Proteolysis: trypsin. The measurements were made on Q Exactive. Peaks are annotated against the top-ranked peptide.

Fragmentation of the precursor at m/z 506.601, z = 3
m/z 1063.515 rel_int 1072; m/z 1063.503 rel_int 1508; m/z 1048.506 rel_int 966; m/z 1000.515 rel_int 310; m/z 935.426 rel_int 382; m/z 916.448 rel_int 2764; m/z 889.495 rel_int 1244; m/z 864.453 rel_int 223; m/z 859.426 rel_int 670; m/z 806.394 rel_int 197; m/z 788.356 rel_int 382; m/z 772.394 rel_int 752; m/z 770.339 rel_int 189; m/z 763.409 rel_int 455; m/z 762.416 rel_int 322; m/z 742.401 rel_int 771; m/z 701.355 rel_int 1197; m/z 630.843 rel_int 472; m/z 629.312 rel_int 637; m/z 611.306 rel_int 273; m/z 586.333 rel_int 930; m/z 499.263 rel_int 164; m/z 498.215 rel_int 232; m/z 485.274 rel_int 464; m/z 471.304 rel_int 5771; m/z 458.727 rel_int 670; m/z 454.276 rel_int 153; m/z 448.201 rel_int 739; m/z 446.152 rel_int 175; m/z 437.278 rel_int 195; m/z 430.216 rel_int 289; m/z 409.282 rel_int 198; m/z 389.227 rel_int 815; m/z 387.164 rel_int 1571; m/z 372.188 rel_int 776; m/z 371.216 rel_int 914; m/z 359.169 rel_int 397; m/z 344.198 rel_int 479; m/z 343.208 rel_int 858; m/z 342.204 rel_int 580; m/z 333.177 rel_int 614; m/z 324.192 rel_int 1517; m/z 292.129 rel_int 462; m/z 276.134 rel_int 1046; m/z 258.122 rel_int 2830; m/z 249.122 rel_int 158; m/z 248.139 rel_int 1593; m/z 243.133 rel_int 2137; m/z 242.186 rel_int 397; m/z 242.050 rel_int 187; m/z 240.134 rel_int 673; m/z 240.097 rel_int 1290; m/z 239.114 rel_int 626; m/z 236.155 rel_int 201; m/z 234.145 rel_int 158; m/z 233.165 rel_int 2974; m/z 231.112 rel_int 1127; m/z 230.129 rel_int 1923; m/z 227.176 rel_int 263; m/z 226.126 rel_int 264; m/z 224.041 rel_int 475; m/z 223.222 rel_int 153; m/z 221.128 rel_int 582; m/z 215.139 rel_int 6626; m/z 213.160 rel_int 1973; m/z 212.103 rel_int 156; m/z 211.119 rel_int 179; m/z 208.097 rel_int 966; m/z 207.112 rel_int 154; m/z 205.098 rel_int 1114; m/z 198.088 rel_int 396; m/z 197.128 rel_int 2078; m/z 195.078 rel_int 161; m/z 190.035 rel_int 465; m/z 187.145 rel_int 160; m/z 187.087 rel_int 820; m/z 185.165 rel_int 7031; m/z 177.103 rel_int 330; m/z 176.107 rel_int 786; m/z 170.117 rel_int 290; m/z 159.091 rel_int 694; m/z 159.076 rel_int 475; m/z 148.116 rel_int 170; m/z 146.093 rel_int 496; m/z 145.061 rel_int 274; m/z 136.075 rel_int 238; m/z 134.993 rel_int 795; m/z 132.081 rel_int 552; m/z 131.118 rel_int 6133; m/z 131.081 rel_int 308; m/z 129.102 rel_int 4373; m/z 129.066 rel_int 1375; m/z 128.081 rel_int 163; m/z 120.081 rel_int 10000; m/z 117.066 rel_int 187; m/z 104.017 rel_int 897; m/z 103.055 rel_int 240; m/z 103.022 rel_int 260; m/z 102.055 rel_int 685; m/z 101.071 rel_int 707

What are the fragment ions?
{"471.304": "y4", "236.155": "y4 2+", "586.333": "y5 +D", "701.355": "y6 +D", "772.394": "y7 +A", "859.426": "y8 +S", "430.216": "y8 2+", "916.448": "y9 +G", "458.727": "y9 2+", "1063.515": "y10 +F", "243.133": "b2 +EI", "342.204": "b3 +V", "129.102": "y1-H2O", "454.276": "y4-NH3", "324.192": "b3-H2O", "437.278": "b4-H2O", "102.055": "a1", "215.139": "a2", "292.129": "int FGS", "120.081": "immonium F"}

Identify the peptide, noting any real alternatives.
EIVIFGSADDPARK (firm, 99%)

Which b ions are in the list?
b2 and b3.